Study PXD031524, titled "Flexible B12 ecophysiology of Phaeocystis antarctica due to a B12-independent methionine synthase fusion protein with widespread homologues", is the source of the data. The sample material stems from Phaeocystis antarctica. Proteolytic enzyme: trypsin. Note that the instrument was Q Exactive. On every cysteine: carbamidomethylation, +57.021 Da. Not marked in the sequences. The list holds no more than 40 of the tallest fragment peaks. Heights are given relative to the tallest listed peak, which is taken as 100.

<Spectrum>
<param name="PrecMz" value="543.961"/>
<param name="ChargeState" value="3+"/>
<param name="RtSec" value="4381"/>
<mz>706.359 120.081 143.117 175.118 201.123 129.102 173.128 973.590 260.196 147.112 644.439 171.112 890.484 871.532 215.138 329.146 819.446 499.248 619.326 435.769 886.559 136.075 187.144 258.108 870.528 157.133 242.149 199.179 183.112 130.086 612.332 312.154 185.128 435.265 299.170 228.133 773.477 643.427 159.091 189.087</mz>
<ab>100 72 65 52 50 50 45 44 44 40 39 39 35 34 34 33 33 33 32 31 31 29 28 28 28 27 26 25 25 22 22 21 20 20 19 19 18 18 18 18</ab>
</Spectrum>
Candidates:
* AVQEALQALSTEELK, probability 99%
Monoisotopic mass: 1628.8621 Da | Explained intensity: 41% | Backbone bonds with an ion: 10 of 14 | Source protein: glycine--tRNA ligase (PANT1444_LOCUS16944, A0A7S0HU55) | Location: 423-437 | Neutral mass: 1628.861 Da | Residues the ladder does not order: A1-V2, E4-A5, T11-E13
Fragment assignments:
  129.102 y1-H2O
  130.086 y1-NH3
  143.117 a2
  147.112 y1
  171.112 b2
  260.196 y2
  299.170 b3
  329.146 internal QEA
  499.248 b5
  612.332 b6
  619.326 y5
  706.359 y6
  819.446 y7
  890.484 y8